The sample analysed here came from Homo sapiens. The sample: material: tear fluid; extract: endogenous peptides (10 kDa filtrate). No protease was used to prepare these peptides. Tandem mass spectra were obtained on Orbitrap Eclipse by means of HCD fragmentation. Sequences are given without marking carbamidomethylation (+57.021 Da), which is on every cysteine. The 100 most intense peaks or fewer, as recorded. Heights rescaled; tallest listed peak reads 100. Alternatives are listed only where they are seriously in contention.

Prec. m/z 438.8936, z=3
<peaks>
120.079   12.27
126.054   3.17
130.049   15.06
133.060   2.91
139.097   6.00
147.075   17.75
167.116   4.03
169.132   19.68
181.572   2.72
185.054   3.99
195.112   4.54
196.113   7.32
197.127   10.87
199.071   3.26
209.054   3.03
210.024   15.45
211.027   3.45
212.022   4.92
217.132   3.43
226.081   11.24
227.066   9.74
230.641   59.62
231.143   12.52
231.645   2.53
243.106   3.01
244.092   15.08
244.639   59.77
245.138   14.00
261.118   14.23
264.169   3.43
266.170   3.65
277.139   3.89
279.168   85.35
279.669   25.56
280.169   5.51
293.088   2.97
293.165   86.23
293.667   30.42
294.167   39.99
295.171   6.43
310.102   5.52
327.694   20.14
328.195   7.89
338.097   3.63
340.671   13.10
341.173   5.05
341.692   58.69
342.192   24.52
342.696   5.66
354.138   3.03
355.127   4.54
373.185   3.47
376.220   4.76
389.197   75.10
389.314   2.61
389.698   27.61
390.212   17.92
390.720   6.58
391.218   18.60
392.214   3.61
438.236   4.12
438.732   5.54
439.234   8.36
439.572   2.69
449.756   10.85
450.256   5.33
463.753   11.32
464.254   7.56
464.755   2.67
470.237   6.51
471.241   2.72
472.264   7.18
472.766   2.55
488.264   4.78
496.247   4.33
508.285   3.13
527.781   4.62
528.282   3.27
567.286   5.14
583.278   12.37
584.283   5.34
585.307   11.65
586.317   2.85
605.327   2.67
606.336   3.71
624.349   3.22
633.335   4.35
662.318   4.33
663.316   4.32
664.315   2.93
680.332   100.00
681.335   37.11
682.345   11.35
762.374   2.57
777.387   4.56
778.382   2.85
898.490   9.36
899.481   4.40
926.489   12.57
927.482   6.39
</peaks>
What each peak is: 147.075 y(1), 261.118 y(2), 341.173 y(9)^3+, 391.218 b(3), 196.113 b(3)^2+, 244.639 b(4)^2+, 293.165 b(5)^2+, 341.692 b(6)^2+, 926.489 b(8), 463.753 b(8)^2+, 527.781 b(9)^2+, 130.049 y(1)-NH3, 243.106 y(2)-H2O, 244.092 y(2)-NH3, 277.139 b(2)-NH3, 266.170 a(2), 373.185 int. PFQ, 439.234 int. PPPF, 470.237 int. PPFQ, 567.286 int. PPPFQ, 584.283 int. PPFQN, 633.335 int. PPPPPF, 681.335 int. PPPFQN, 120.079 Imm-F, 245.138 b(4)^2+ 13C, 293.667 b(5)^2+ 13C, 342.192 b(6)^2+ 13C, 342.696 b(6)^2+ 13C2, 464.254 b(8)^2+ 13C, 464.755 b(8)^2+ 13C2, 471.241 int. PPFQ 13C, 528.282 b(9)^2+ 13C
Matches:
#1 RHPPPPPFQNQ - 99%
Mods: none
Molecular formula: C60H87N19O15
Calculated mass: 1313.6629 Da
Intensity explained: 39%
Bond coverage: 8 of 10
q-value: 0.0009
Source protein: Proline-rich protein 4 (PRR4, Q16378)
Residues: 81-91
Observed mass: 1313.659 Da
Stretches of unproven order: R1-H2, P7-F8